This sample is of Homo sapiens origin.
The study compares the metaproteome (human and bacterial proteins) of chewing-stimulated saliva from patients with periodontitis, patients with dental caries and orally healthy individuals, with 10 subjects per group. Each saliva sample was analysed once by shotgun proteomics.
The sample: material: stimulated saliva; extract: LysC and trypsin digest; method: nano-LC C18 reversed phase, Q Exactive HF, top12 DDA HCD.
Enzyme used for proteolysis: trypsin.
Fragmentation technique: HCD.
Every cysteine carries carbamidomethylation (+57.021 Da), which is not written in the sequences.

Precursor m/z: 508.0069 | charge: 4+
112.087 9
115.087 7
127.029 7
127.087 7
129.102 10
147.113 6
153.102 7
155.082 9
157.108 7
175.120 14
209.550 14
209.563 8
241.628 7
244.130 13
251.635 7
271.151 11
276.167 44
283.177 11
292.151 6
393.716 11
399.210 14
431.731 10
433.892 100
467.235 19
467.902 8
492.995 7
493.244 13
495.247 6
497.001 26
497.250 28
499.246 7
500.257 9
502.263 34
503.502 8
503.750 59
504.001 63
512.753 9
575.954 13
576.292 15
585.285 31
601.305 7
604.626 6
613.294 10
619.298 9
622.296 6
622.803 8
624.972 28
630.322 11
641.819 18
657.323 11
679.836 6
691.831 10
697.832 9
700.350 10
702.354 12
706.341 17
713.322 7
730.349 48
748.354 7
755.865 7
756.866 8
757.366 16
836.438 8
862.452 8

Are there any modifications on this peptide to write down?
Yes. Modification(s): deamidation on Q14.

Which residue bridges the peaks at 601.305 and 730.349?
The match is glutamate (E): gap 129.044, residue mass 129.043.

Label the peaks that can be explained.
175.120 -> y1 +R, 276.167 -> y2 +T, 502.263 -> y4 +PQ[Deamidated], 251.635 -> y4^2, 630.322 -> y5 +Q, 393.716 -> y6^2 +R, 433.892 -> y10^3, 624.972 -> y15^3, 271.151 -> b2 +RN, 399.210 -> b3 +Q, 500.257 -> b4 +T, 601.305 -> b5 +T, 730.349 -> b6 +E, 622.296 -> b10^2, 700.350 -> b11^2 +R, 467.235 -> b11^3, 585.285 -> b14^3 +QPQ[Deamidated], 157.108 -> y1-H2O, 613.294 -> y5-NH3, 641.819 -> y10-NH3^2, 706.341 -> y11-NH3^2, 756.866 -> y12-NH3^2, 241.628 -> b4-H2O^2, 292.151 -> b5-H2O^2, 713.322 -> b6-NH3, 691.831 -> b11-NH3^2, 755.865 -> b12-NH3^2, 702.354 -> a6, 503.502 -> p-H2O^4, 503.750 -> p-NH3^4, 112.087 -> Imm-R-NH3, 504.001 -> p-NH3^4 isotope, 622.803 -> b10^2 isotope

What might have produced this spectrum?
RNQTTEMRPERQPQ[Deamidated]TR
Conf.: 99%

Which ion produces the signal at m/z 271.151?
The annotation at m/z 271.151 is b2, which stands for the first 2 residues (RN), charge 1+.

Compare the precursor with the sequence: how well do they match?
Theoretical m/z 508.0053; mass error +3.2 ppm.

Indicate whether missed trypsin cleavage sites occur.
Missed sites: 2, after R1 and R11.